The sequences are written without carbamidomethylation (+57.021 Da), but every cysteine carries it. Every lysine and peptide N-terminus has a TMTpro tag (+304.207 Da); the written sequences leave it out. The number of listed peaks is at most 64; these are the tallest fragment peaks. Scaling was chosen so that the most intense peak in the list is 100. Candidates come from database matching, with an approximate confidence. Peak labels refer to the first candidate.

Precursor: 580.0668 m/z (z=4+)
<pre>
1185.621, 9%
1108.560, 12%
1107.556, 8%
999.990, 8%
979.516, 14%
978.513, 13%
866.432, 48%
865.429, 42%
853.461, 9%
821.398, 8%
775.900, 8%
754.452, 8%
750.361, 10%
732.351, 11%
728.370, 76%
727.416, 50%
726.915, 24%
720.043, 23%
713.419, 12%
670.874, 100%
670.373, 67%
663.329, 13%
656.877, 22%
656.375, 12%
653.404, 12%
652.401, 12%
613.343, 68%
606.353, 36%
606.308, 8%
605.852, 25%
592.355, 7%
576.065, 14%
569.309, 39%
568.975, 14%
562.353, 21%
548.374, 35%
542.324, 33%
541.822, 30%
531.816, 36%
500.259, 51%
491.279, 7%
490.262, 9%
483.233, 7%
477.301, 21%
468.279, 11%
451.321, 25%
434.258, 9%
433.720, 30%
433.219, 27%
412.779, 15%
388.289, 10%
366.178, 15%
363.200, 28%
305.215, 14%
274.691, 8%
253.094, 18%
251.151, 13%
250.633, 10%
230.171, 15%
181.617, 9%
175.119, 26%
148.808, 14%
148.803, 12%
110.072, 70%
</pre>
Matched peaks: y1 = 175.119, y3 = 363.200, y4 = 500.259, y4++ = 250.633, y5 = 613.343, y6 = 728.370, y7 = 865.429, y7++ = 433.219, y8 = 978.513, y9 = 1107.556, b2++ = 412.779, b3++ = 477.301, b4++ = 541.822, b5++ = 605.852, b6++ = 670.373, b7++ = 726.915, b9+++ = 568.975, y4-NH3 = 483.233, LH internal = 251.151, HD internal = 253.094, LHD internal = 366.178, KE internal = 562.353, imm(H) = 110.072, tag ion = 305.215, b4++ isotope = 542.324, b5++ isotope = 606.353, b6++ isotope = 670.874, y8 isotope = 979.516
Top hit: SKEEQELHDIHSTR, high, 99%
PTMs: only the fixed ones | Formula: C86[13C]14H163N25[15N]4O33 | Precursor error: +2.7 ppm | Matched intensity: 60% | Protein's organism: Mus musculus

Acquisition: Source species: Mus musculus. Sample conditions: strain: C57BL/6J; material: substantia nigra; extract: phosphopeptide enrichment (Fe-NTA); method: TMTpro multiplex, Orbitrap LC-MS/MS; mixed conditions: alpha-synuclein monomer or preformed fibril injection, normoxia (21% oxygen) or hypoxia (11% oxygen). Digest: trypsin. MS2 fragmentation method: HCD.